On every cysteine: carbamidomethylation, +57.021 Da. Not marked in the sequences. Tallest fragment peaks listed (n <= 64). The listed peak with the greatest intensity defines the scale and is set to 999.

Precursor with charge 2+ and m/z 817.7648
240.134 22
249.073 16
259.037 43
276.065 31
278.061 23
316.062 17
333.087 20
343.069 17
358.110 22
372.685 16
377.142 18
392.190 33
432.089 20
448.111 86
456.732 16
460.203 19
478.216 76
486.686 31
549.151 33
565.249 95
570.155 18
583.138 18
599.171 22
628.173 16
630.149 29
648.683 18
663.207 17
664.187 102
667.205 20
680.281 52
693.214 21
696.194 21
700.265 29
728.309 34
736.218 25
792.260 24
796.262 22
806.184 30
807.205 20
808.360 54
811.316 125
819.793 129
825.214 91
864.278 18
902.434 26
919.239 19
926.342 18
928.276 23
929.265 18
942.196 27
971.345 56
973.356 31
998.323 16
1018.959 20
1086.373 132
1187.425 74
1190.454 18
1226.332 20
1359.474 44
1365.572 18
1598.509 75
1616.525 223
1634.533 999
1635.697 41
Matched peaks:
mz,ion
276.065,b2
333.087,b3
448.111,b4
460.203,y4-H2O
478.216,y4
565.249,y5
664.187,b6
680.281,y6
811.316,y7
971.345,y8
1086.373,y9
1187.425,y10
1226.332,b11-H2O
1359.474,y12
1634.533,parent
Candidates, best first: {"CDGDTDCMDSSDEK": "99%"}
PTMs: only the fixed ones
Monoisotopic mass: 1633.5178 Da
Matched intensity: 55%
Bonds covered: 9 of 13
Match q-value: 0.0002
Species: Homo sapiens
Observed mass: 1633.515 Da
Order taken from the database: C1-D2, S11-K14

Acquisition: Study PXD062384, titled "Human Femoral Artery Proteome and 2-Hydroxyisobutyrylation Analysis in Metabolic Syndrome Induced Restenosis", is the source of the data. Species of origin: Homo sapiens. Tissue ground in liquid nitrogen, lysed in Triton X-100 buffer with protease inhibitors, acetone precipitated, trypsin digested, reduced and alkylated, desalted on Strata X SPE; Khib peptide enrichment for the modification analysis; timsTOF Pro LC-MS/MS. The sample was digested using trypsin. MS used: timsTOF Pro. Note that fragments of known charge are reported as if singly charged.